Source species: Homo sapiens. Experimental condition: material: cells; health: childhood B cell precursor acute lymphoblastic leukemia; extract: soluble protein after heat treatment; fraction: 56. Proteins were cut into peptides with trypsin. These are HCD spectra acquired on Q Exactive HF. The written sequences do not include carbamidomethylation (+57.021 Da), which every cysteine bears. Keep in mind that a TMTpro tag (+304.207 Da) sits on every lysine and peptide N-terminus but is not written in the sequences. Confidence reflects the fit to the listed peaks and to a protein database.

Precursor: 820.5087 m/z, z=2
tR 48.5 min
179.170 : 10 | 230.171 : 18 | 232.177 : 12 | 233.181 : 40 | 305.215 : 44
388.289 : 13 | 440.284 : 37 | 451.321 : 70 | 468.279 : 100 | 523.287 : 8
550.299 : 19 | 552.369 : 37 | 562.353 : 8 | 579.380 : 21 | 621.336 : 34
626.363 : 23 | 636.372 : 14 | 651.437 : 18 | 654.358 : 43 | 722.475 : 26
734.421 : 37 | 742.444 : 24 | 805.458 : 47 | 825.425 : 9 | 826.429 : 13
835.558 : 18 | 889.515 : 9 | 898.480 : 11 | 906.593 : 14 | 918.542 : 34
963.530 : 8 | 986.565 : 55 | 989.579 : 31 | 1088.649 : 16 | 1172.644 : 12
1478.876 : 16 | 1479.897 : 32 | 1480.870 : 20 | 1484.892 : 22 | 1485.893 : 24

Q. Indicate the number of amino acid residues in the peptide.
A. 11 residues in total.

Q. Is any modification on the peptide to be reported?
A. No, none to report.

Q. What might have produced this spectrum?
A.
* GGMALALAVTK 99%

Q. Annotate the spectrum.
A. 451.321 is y1, 805.458 is b6, 305.215 is tag ion, 552.369 is y2, 734.421 is b5, 621.336 is b4, 918.542 is b7, 989.579 is b8, 722.475 is y4, 550.299 is b3, 651.437 is y3, 835.558 is y5, 1088.649 is b9, 906.593 is y6
Probable second peptide in the scan: YWPFYQK, 2+, precursor 820.46. Ions: 579.380 is y2, 654.358 is b2, 742.444 is y3, 889.515 is y4, 898.480 is b4, 986.565 is y5, 1172.644 is y6